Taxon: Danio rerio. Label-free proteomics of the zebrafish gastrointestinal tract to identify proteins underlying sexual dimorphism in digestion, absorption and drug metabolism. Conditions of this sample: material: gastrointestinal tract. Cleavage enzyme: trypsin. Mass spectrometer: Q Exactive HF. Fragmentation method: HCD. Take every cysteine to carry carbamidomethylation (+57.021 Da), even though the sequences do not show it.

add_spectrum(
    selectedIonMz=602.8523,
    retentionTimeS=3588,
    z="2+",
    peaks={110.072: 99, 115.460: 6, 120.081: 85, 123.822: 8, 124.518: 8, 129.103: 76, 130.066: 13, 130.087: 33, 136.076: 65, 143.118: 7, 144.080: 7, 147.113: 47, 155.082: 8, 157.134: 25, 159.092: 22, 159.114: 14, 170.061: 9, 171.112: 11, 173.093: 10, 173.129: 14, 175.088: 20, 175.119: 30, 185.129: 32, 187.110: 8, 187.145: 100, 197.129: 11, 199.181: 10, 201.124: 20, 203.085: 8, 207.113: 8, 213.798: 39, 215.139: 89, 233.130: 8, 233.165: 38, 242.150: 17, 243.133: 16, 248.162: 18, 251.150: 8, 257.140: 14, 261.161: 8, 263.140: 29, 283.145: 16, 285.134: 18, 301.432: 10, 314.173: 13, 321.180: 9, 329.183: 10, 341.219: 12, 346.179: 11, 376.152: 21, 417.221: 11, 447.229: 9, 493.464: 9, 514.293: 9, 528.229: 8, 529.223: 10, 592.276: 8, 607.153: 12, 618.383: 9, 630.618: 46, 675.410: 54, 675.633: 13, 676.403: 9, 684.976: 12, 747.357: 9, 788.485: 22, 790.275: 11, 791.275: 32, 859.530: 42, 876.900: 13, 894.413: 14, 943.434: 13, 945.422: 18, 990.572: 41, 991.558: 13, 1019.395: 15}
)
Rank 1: TLMALGSVAITK - medium; alternatively TLMALGSIAVTK - very low
The fragments do not clearly separate these candidates.
Precursor neutral mass: 1203.690 Da
Annotated peaks, taking the likeliest candidate: 187.15 [a2] | 215.14 [b2] | 129.10 [y1-18] | 675.41 [y7] | 147.11 [y1] | 859.53 [y9] | 990.57 [y10] | 130.09 [y1-17] | 788.49 [y8] | 248.16 [y2] | 242.15 [internal-ALG] | 417.22 [b4] | 346.18 [b3] | 197.13 [b2-18] | 329.18 [internal-ALGS] | 618.38 [y6]